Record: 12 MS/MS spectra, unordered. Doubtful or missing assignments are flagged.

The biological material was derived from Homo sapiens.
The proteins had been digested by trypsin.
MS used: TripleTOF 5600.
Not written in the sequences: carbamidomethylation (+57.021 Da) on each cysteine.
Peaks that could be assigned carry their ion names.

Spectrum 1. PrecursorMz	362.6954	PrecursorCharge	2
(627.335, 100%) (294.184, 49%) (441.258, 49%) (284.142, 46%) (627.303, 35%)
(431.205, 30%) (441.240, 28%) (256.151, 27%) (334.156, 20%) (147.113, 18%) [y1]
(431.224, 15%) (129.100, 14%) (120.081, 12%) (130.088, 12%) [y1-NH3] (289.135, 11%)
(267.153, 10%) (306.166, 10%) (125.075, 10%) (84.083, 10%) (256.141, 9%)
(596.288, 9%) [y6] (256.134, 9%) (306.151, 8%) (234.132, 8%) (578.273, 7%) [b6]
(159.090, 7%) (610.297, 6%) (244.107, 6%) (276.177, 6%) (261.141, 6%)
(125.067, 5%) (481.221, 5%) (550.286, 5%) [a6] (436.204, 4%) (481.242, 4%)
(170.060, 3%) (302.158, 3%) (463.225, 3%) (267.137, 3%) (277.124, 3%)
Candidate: KTSSSSK [medium, 80%]; or none of these [very low, 20%]

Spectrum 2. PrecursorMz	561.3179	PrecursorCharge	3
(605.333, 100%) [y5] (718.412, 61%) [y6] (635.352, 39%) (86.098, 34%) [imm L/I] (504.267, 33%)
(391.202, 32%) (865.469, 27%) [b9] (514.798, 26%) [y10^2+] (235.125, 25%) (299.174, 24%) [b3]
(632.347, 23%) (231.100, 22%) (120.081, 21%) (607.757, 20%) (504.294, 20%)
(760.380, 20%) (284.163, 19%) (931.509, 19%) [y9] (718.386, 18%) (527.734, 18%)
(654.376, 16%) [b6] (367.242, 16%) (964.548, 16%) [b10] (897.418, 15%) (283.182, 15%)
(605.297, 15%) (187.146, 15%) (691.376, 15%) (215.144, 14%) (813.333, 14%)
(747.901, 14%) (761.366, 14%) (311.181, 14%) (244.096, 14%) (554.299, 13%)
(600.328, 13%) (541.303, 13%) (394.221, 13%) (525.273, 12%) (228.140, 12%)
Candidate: LNALLEPGGVLTISER [fairly high, 90%]
Matched intensity: 37% | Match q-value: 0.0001 | From protein: Midasin (MDN1, Q9NU22) | Taxon: Homo sapiens

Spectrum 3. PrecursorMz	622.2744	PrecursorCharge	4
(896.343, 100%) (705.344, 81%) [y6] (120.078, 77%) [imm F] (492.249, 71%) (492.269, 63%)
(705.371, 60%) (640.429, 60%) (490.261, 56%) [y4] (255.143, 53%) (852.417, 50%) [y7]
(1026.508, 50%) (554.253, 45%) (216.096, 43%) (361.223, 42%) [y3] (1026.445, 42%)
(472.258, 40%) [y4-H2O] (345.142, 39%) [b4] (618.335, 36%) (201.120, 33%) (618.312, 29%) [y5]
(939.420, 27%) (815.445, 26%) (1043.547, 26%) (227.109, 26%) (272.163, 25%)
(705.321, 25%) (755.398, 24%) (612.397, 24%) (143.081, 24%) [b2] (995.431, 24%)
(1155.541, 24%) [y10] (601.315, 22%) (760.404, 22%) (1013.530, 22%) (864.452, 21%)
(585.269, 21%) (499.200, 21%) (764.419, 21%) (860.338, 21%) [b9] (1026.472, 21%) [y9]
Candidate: AADSQNSGEGNTGAAESSFSQEVSR [fairly high, 90%]
Matched intensity: 33% | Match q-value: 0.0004 | From protein: Nucleoprotein TPR (TPR, P12270) | Taxon: Homo sapiens

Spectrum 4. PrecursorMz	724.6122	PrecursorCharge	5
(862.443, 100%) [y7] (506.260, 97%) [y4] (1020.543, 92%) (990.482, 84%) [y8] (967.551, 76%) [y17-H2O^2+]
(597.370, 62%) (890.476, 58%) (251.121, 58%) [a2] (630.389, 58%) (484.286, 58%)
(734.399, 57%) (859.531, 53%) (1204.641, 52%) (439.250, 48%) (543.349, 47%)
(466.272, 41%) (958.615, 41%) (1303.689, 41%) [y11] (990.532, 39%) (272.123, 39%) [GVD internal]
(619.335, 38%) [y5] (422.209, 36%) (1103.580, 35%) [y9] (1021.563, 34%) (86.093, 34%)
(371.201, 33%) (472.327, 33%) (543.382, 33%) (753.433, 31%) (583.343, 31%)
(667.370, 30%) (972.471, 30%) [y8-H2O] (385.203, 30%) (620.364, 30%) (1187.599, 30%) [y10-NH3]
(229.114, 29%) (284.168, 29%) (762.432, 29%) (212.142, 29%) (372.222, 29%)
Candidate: FMPVSSLIVGVDLVPIKPLPNVVTLQQDITTER [low, 60%]; or none of these [low, 40%]

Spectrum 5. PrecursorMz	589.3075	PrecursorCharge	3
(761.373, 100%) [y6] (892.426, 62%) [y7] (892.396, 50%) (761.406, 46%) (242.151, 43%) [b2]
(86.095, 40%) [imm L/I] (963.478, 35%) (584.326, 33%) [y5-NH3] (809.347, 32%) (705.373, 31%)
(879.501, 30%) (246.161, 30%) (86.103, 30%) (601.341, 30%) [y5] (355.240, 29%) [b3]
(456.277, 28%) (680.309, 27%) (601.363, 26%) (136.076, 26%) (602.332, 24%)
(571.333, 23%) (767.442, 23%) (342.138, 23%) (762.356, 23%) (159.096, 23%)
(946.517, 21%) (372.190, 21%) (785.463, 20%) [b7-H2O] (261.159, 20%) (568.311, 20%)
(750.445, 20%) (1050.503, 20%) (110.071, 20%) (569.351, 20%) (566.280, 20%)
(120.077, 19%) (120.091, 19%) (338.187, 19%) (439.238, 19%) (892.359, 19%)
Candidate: LQLLTFSAMCQNLAR [fairly high, 90%]
Matched intensity: 31% | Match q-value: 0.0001 | From protein: Phosphatidylinositol 4-phosphate 3-kinase C2 domain-containing subunit alpha (PIK3C2A, O00443) | Taxon: Homo sapiens

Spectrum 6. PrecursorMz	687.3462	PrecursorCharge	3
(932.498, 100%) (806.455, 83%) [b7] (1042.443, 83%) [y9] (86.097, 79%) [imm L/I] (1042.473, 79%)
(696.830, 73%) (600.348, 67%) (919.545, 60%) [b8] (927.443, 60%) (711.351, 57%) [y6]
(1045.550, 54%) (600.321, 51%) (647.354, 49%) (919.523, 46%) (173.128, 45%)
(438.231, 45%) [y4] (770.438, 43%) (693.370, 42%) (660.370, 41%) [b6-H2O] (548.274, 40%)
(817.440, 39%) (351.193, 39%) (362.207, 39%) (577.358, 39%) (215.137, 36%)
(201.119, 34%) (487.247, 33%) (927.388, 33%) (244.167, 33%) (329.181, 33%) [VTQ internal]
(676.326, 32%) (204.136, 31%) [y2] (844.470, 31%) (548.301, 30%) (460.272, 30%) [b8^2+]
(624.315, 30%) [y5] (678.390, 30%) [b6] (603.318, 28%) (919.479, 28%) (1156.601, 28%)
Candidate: LLNHVTQLVDSESWSFGK [fairly high, 90%]
Matched intensity: 32% | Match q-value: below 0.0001 | From protein: Sister chromatid cohesion protein DCC1 (DSCC1, Q9BVC3) | Taxon: Homo sapiens

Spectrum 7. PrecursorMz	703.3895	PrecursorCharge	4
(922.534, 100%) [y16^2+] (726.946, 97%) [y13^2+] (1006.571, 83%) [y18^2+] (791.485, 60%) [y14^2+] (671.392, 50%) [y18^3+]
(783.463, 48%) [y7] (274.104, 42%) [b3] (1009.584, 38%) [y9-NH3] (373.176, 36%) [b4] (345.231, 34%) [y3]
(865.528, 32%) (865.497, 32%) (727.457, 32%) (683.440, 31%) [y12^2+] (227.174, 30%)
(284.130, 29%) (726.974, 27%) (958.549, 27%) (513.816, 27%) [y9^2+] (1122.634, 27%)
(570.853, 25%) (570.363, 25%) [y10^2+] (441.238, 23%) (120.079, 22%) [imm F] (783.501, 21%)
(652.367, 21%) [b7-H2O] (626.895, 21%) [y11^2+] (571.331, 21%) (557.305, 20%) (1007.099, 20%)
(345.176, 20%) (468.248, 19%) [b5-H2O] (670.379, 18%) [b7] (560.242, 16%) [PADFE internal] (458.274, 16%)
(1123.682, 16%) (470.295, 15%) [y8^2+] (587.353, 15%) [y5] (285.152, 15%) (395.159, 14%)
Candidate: TGDVLLAEPADFESLLLSRPVLEGLR [high, 99%]
Matched intensity: 65% | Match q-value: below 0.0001 | From protein: Probable ATP-dependent RNA helicase DDX20 (DDX20, Q9UHI6) | Taxon: Homo sapiens

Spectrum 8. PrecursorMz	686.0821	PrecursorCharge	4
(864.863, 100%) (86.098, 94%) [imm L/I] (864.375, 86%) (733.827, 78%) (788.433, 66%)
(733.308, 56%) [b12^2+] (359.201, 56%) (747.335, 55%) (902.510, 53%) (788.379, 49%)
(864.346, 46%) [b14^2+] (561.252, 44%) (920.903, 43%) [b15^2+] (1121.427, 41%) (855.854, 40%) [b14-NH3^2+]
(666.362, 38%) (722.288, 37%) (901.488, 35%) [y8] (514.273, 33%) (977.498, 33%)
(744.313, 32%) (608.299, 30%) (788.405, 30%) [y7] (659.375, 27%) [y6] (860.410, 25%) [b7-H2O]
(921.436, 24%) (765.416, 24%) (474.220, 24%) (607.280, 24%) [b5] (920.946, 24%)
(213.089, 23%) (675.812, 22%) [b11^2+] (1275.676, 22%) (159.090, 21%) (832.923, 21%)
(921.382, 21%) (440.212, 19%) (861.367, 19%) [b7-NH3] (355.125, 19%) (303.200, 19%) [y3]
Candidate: RTSFDDRLEDDDFDLIEENLGVK [fairly high, 90%]
Matched intensity: 31% | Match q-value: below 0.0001 | From protein: Transcription elongation factor SPT6 (SUPT6H, Q7KZ85) | Taxon: Homo sapiens

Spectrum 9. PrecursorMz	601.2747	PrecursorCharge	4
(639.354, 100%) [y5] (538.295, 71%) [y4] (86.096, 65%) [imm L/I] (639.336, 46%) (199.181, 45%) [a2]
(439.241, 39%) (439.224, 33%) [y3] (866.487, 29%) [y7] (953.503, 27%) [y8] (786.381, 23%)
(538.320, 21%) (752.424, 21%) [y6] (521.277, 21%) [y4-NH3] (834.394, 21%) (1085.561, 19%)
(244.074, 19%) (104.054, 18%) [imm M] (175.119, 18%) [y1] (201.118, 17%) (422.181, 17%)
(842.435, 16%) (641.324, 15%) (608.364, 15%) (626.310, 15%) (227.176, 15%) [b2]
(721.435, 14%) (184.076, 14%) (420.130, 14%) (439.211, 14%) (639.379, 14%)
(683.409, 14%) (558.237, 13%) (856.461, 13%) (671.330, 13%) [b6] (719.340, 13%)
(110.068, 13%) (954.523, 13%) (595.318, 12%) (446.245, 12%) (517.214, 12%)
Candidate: LIEAEDNMNCQMSNITVTYR [fairly high, 90%]
Matched intensity: 50% | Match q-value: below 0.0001 | From protein: Small nuclear ribonucleoprotein Sm D3 (SNRPD3, P62318) | Taxon: Homo sapiens

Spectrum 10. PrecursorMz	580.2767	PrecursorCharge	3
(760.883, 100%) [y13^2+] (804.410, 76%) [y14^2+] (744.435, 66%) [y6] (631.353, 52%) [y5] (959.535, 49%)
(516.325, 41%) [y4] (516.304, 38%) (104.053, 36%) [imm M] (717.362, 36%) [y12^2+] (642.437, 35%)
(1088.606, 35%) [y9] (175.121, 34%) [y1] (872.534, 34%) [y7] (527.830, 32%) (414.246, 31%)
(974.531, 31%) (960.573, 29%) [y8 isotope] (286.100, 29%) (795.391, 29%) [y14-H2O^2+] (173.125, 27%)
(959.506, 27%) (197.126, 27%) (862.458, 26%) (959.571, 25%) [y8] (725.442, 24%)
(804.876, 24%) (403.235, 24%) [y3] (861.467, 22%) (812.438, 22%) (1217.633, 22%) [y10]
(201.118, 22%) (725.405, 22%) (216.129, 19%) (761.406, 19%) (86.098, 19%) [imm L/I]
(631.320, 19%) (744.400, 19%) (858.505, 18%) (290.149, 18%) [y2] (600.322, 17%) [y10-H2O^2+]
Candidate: MSSSEEESKIDLLDR [high, 99%]
Matched intensity: 54% | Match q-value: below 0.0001 | From protein: Tyrosine--tRNA ligase, cytoplasmic (YARS1, P54577) | Taxon: Homo sapiens

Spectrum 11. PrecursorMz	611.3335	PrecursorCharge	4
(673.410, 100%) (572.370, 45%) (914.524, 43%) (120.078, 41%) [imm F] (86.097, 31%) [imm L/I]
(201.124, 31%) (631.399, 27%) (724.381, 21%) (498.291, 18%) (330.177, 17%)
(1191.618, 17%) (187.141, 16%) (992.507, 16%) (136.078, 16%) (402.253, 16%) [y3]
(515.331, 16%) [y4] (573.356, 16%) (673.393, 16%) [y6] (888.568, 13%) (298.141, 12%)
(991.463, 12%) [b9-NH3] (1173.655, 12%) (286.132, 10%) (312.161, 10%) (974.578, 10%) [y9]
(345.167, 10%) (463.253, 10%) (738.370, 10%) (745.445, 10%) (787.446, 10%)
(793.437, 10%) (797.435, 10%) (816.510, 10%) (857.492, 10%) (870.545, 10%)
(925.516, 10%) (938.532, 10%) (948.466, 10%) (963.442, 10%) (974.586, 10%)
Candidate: NQLGHLESELSFLSTLTGINIR [low, 60%]; or none of these [low, 40%]

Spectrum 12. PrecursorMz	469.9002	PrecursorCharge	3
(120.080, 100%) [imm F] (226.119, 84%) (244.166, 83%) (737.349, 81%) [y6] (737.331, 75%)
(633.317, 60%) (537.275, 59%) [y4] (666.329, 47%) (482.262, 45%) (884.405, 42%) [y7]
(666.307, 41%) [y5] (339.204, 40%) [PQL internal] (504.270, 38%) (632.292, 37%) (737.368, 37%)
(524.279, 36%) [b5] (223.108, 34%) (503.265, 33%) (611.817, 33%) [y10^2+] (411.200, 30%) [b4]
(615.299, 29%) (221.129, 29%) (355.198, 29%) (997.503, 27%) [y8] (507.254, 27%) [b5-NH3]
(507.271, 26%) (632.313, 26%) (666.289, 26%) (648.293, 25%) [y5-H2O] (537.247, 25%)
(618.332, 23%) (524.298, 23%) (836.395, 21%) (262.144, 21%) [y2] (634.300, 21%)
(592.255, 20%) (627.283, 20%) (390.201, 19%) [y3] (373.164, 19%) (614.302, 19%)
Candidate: ANPQLFAEFQDK [high, 99%]
Matched intensity: 39% | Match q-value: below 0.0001 | From protein: Sal-like protein 4 (SALL4, Q9UJQ4) | Taxon: Homo sapiens